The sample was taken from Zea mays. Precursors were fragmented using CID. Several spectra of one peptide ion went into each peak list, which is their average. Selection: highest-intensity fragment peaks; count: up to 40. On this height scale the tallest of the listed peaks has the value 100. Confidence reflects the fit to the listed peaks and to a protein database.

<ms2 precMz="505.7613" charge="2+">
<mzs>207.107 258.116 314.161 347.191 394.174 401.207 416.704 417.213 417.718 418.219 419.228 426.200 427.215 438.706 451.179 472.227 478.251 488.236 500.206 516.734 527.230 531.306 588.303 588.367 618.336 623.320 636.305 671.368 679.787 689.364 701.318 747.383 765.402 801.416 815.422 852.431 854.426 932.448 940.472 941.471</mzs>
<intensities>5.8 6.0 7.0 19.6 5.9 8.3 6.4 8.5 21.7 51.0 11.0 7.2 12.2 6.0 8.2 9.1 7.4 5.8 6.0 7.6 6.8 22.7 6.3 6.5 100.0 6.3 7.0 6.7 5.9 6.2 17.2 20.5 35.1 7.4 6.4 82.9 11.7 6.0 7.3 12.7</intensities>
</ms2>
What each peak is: 347.19 [y(3) +EAK]; 418.22 [y(4) +A]; 531.31 [y(5) +L]; 618.34 [y(6) +S]; 765.40 [y(7) +F]; 852.43 [y(8) +S]; 747.38 [y(7)-H2O]; 417.72 [y(8)-H2O^2]; 314.16 [internal LAE]; 419.23 [internal FSLA]
Candidate peptides:
  ASSFSLAEAK - confident
Chemical formula: C44H71N11O16
Theoretical neutral mass: 1009.5080 Da
Matched intensity: 62%
Order not fixed by the main ion series: A1-S2, E8-K10